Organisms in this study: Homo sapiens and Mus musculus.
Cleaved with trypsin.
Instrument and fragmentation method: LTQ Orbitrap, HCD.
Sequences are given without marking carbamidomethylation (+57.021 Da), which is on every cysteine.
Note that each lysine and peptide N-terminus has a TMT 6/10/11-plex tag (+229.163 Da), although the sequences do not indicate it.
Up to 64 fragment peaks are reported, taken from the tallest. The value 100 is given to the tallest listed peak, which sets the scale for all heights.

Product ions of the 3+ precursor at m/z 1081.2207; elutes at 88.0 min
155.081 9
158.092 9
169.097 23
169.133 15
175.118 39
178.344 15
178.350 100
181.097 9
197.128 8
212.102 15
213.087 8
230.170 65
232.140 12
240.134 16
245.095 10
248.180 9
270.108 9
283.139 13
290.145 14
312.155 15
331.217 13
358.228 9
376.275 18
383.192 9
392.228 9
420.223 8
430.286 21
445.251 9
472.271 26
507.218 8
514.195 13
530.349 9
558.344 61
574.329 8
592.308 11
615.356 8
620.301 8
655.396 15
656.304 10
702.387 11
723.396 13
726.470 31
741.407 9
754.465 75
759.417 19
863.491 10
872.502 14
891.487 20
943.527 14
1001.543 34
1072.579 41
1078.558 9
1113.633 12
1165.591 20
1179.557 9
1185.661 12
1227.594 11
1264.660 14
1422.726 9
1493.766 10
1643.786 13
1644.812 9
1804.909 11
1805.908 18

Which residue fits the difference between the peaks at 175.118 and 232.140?
Between the peaks lies a gap of 57.022, matching glycine (G), for which the residue mass is 57.021.

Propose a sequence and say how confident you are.
#1 TVQPVPM[+15.9949]GPDGLPVDASAVSNNYIQTLGR: high

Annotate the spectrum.
158.092 (y1-NH3); 175.118 (y1); 230.170 (intact tag); 232.140 (y2); 270.108 (GPD internal); 312.155 (PVD internal); 331.217 (b1); 383.192 (PDGL internal); 430.286 (b2); 514.195 (PM[+15.9949]GPD internal); 530.349 (a3); 558.344 (b3); 574.329 (y5); 655.396 (b4); 726.470 (a5); 754.465 (b5); 1078.558 (y9); 1165.591 (y10); 1264.660 (y11); 1422.726 (y13); 1493.766 (y14); 1804.909 (y17); 1805.908 (y17 isotope)
Probably mixed in: VQNTSLEAIVQNASSDNQGIQLSAVQAAR/3 at m/z 1081.24, with 445.251 (y4); 615.356 (y6); 702.387 (y7); 759.417 (b5); 872.502 (b6); 943.527 (y9); 1001.543 (b7); 1072.579 (b8); 1113.633 (y11); 1185.661 (b9)